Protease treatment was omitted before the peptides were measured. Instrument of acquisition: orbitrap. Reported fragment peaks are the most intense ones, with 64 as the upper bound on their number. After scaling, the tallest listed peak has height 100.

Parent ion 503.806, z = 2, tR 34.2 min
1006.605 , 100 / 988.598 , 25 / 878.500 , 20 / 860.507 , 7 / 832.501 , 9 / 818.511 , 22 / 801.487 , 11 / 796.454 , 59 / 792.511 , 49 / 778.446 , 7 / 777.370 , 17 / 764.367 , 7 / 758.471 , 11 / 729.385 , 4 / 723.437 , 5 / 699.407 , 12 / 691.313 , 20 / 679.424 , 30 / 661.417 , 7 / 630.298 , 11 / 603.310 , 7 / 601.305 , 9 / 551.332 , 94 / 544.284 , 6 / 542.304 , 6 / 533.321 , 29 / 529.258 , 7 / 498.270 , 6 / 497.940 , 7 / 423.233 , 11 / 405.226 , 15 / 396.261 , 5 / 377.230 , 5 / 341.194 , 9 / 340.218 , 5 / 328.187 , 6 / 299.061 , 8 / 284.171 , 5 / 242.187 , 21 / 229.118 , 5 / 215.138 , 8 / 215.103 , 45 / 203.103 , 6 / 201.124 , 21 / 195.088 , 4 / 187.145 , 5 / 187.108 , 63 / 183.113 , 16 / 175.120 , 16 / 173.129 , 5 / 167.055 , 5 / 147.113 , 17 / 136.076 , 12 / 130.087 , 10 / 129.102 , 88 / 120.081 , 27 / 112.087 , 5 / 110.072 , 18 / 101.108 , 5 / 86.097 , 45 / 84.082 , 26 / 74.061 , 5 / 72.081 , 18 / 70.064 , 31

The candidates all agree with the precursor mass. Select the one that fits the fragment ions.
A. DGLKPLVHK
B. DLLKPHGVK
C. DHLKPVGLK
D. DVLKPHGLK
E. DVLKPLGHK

E fits best. Matched b and y fragment ions: 4 for A, 3 for B, 2 for C, 8 for D and 11 for E.

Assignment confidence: very high
Ions assigned:
  147.113 y1
  284.171 y2
  341.194 y3
  551.332 y5
  679.424 y6
  340.218 y6²⁺
  792.511 y7
  215.103 b2
  328.187 b3
  723.437 b7
  860.507 b8
  129.102 y1-H2O
  130.087 y1-NH3
  187.108 a2
  832.501 a8
  1006.605 parent
  396.261 int(KPLG)
  405.226 int(PLGH)
  70.064 P immonium
  72.081 V immonium
  84.082 K-NH3 immonium
  86.097 L/I immonium
  101.108 K immonium
  110.072 H immonium